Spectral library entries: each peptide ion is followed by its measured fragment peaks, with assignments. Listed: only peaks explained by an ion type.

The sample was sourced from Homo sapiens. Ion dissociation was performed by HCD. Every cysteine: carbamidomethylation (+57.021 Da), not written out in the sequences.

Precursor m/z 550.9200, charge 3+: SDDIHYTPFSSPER
-----
	110.072 : 107 = immonium H
	120.082 : 79 = immonium F
	136.076 : 99 = immonium Y
	175.072 : 94 = a2
	175.120 : 166 = y1
	201.110 : 88 = y3^2+
	203.067 : 89 = b2
	217.134 : 125 = internal PF-CO
	245.130 : 48 = internal PF
	318.095 : 52 = b3
	366.181 : 65 = internal DIH
	384.192 : 89 = y3-NH3
	401.216 : 337 = y3
	410.205 : 122 = y7^2+
	416.681 : 42 = b7^2+
	456.197 : 60 = b8-H2O^2+
	465.205 : 91 = b8^2+
	488.249 : 276 = y4
	568.238 : 119 = b5
	575.281 : 1000 = y5
	704.343 : 47 = y6-H2O
	722.350 : 241 = y6
	731.302 : 126 = b6
	801.399 : 43 = y7-H2O
	814.342 : 136 = b7-H2O
	819.403 : 224 = y7
	832.350 : 368 = b7
	920.458 : 48 = y8
-----
Confidence: near certain, 99%

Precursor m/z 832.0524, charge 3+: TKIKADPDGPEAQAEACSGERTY
-----
	200.102 : 109 = internal AQ
	230.149 : 196 = b2
	343.232 : 112 = b3
	436.688 : 83 = y7^2+
	439.233 : 85 = y3
	512.272 : 116 = b10^2+
	576.797 : 392 = b11^2+
	612.315 : 469 = b12^2+
	625.293 : 159 = y5
	627.257 : 80 = y11-H2O^2+
	657.389 : 243 = b6
	667.337 : 79 = b13-H2O^2+
	667.837 : 80 = b13-NH3^2+
	676.343 : 483 = b13^2+
	702.854 : 106 = b14-H2O^2+
	711.863 : 469 = b14^2+
	712.315 : 390 = y6
	776.391 : 241 = b15^2+
	784.825 : 92 = y14^2+
	813.341 : 75 = y15^2+
	826.384 : 97 = parent-NH3^3+
	869.471 : 224 = b8
	872.355 : 709 = y7
	919.386 : 180 = y17^2+
	926.484 : 258 = b9
	943.390 : 815 = y8
	1072.433 : 923 = y9
	1076.461 : 91 = y20^2+
	1133.007 : 213 = y21^2+
	1143.470 : 1000 = y10
	1152.596 : 189 = b11
	1223.632 : 142 = b12
	1254.486 : 106 = y11-NH3
	1271.527 : 407 = y11
	1342.565 : 182 = y12
-----
Confidence: near certain, 99%